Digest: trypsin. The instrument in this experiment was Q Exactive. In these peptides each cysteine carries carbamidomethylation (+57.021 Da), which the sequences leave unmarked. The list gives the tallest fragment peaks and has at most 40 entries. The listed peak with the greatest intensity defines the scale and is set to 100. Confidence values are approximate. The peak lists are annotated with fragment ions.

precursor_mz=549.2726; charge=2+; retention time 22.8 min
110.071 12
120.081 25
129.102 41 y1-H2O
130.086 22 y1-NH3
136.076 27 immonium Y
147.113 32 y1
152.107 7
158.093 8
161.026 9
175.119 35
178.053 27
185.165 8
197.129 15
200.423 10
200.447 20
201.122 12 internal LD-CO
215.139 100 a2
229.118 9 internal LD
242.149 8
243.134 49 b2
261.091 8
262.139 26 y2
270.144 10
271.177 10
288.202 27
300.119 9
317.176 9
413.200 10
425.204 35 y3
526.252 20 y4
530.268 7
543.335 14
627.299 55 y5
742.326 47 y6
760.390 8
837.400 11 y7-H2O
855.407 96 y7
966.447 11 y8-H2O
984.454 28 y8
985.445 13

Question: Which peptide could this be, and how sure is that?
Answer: LELDTTYDK
Chance of being right: 99%

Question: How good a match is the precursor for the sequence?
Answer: Compared with the calculated m/z (549.2717), the error amounts to +1.7 ppm.

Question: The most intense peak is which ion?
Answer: m/z 215.139 corresponds to a2, i.e. the first 2 residues (LE), charge 1+, minus CO.